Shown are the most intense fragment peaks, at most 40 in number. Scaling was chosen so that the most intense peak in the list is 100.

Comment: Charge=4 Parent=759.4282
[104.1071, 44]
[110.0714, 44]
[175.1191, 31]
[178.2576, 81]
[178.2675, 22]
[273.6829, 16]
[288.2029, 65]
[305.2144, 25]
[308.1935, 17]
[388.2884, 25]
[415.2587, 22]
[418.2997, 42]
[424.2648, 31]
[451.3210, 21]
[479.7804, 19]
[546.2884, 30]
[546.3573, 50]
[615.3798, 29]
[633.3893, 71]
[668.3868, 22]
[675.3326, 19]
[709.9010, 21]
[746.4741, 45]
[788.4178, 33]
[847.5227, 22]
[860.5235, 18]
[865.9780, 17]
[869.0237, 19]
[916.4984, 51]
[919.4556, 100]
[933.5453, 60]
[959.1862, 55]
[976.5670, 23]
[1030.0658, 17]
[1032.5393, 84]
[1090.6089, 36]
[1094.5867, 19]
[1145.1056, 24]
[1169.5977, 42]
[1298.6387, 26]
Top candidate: [+304.2071]-LQSLTENLTK[+304.2071]EHLMLEEELR (very strong, 99%)
Chemical formula: C120[13C]14H226N30[15N]4O42S
Calculated mass: 3033.6666 Da
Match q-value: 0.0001
Residues whose order the peaks leave open: none
Peak assignments:
175.12 y1 +R
288.20 y2 +L
546.29 y4 +EE
675.33 y5 +E
788.42 y6 +L
919.46 y7 +M
1032.54 y8 +L
1169.60 y9 +H
1298.64 y10 +E
865.98 y11²⁺ +K[+304.2071]
916.50 y12²⁺ +T
1030.07 y14²⁺ +NL
1094.59 y15²⁺ +E
1145.11 y16²⁺ +T
418.30 b1 +[+304.2071]-L
546.36 b2 +Q
633.39 b3 +S
746.47 b4 +L
847.52 b5 +T
976.57 b6 +E
1090.61 b7 +N
869.02 b10²⁺ +LTK[+304.2071]
933.55 b11²⁺ +E
668.39 b12³⁺ +H
615.38 b3-H2O
110.07 immonium H
305.21 intact tag

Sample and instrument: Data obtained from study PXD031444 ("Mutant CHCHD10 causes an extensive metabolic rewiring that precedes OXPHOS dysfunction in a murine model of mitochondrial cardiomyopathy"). In terms of species, the sample is from Mus musculus. Conditions of this sample: material: heart. Protein digestion was performed with trypsin. Fragmentation by HCD; spectra measured on Orbitrap Fusion Lumos.